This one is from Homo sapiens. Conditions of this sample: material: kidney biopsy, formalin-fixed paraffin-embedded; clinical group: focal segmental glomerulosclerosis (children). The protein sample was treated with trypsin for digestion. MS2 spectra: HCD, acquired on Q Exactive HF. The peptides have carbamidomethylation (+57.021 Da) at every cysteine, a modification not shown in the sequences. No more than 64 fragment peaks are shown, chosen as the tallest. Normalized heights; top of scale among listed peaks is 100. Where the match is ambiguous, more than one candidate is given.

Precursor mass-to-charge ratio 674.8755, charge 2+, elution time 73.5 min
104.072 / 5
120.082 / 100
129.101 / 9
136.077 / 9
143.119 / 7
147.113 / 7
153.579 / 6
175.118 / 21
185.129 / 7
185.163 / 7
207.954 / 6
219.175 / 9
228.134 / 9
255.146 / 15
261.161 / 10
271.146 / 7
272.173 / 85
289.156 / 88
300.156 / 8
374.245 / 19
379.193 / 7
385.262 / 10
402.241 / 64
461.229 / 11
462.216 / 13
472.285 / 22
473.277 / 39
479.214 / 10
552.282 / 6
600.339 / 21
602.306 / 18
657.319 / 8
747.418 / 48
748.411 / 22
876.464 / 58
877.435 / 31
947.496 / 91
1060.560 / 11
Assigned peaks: Imm-F = 120.082 | y1 = 175.118 | int. LA = 185.129 | y2-NH3 = 255.146 | a2 = 261.161 | b2-H2O = 271.146 | y2 = 272.173 | b2 = 289.156 | a3 = 374.245 | y3 = 385.262 | b3 = 402.241 | y4 = 472.285 | b4 = 473.277 | y5 = 600.339 | y6 = 747.418 | y7 = 876.464 | b7 = 877.435 | y8 = 947.496 | y9 = 1060.560
Matches:
1. [Formyl]-LFLAEFQSIPR [90%]
Calculated mass: 1347.7187 Da
Error: +13.2 ppm
Matched intensity: 81%
Protein: Receptor-type tyrosine-protein phosphatase C (PTPRC, P08575)
Residues: 652-662
Protein's organism: Homo sapiens
Measured neutral mass: 1347.736 Da
Stretches of unproven order: L1-F2